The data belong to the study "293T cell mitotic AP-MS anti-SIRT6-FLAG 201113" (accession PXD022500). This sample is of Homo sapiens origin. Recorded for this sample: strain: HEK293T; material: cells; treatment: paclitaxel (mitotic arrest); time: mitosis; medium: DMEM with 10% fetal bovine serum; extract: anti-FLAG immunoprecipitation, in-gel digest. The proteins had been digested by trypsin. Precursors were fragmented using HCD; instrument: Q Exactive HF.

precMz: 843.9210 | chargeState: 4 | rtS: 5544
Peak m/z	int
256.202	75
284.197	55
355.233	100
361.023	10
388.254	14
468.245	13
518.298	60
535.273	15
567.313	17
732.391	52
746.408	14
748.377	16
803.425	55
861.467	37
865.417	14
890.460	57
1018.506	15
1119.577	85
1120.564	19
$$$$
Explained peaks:
  388.254 y4
  732.391 y7 +SEQ
  890.460 y9 +SA
  1018.506 y10 +Q
  1119.577 y11 +T
  284.197 b2 +(cam)-LL
  355.233 b3 +A
  518.298 b4 +Y
  746.408 b6 +VE
  803.425 b7 +G
  256.202 a2
Sequences that fit:
1) (cam)-LLAYVEGFQEDLNTTFNQLTQSASEQGLAK 40%
2) something unlisted 60%
Observed mass: 3371.655 Da